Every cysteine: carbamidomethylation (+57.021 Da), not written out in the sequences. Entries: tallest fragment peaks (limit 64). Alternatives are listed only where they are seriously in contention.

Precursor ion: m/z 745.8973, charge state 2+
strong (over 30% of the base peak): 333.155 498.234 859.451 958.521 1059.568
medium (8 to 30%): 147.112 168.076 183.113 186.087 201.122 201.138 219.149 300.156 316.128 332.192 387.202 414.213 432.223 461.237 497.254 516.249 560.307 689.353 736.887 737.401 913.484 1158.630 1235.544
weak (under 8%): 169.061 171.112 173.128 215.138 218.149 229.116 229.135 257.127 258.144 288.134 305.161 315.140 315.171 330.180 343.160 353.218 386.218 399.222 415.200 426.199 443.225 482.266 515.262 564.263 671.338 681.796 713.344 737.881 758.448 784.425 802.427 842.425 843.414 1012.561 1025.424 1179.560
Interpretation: QGFVTVGLEVENAK
How sure: 0.99
Chemical formula: C66H107N17O22
Mass error: +1.6 ppm
Share of listed intensity explained: 75%
Bonds covered: 11 of 13
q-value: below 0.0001
Protein: Uncharacterized protein (Bd0718, Q6MPX1)
Taxon: Bdellovibrio bacteriovorus
Neutral mass: 1489.780 Da
Residues whose order the peaks leave open: Q1-G2, L8-E9
Fragment ions: 147.11 [y1], 218.15 [y2], 332.19 [y3], 461.24 [y4], 560.31 [y5], 802.43 [y7], 859.45 [y8], 958.52 [y9], 1059.57 [y10], 1158.63 [y11], 186.09 [b2], 333.16 [b3], 432.22 [b4], 689.35 [b7], 201.12 [y2-NH3], 315.17 [y3-NH3], 443.23 [y4-H2O], 842.43 [y8-NH3], 168.08 [b2-H2O], 169.06 [b2-NH3], 315.14 [b3-H2O], 316.13 [b3-NH3], 414.21 [b4-H2O], 415.20 [b4-NH3], 515.26 [b5-H2O], 516.25 [b5-NH3], 784.43 [b8-H2O], 913.48 [b9-H2O], 305.16 [a3], 736.89 [precursor-H2O²⁺], 171.11 [internal GL], 229.12 [internal EV], 258.14 [internal TVG], 300.16 [internal GLE], 343.16 [internal VEN], 399.22 [internal VGLE]

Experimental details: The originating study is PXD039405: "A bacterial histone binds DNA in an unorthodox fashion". Sample conditions: organism: Bdellovibrio bacteriovorus; material: cells; extract: whole cell extract; method: Q Exactive, HCD, 120 min gradient. Digestion of the proteins employed trypsin. The method of fragmentation was HCD.